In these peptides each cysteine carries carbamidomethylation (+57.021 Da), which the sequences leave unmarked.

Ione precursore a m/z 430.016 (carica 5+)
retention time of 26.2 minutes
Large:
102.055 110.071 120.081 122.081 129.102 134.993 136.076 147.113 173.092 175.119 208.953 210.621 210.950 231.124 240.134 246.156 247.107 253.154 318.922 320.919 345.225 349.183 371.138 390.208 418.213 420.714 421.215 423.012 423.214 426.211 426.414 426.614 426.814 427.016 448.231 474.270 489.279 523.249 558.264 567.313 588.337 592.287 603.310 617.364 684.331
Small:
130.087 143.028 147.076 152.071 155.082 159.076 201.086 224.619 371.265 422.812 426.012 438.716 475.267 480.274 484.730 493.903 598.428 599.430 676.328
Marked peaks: {"102.055": "a1", "110.071": "immonium H", "136.076": "immonium Y", "173.092": "a2", "175.119": "y1", "201.086": "b2", "224.619": "b4-H2O²⁺", "246.156": "y2", "345.225": "y3", "390.208": "b7²⁺", "418.213": "y10³⁺", "426.414": "prec-H2O⁵⁺", "426.614": "prec-NH3⁵⁺", "426.814": "prec-NH3⁵⁺ iso1", "427.016": "prec-NH3⁵⁺ iso2", "438.716": "b8-H2O²⁺", "448.231": "b4-H2O", "474.270": "y4", "523.249": "y13³⁺", "558.264": "b14³⁺", "603.310": "y5", "684.331": "y11²⁺"}
Possible identities:
1. EAKHIAEDSDRKYEEVAR - firm
PTMs: none
Formula: C90H144N28O33
Monoisotopic mass: 2145.0451 Da
Source protein: Tropomyosin beta chain (TPM2, P07951)
Protein positions: 150-167
Organism: Homo sapiens
Observed mass: 2145.044 Da
Order not shown by the fragments: E1-A2, K3-I5, A6-E7, S9-Y13

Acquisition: Species sampled: Homo sapiens. Conditions of this sample: run type: fraction series; material: ureter tissue; clinical group: healthy; extract: whole tissue protein extract, OFFGel isoelectric focusing prefractionation, tryptic digest; method: Q Exactive, 120 min reversed-phase gradient, DDA; fraction: OFFGel fraction 2. Cleavage enzyme: trypsin. Note that fragmentation was by HCD.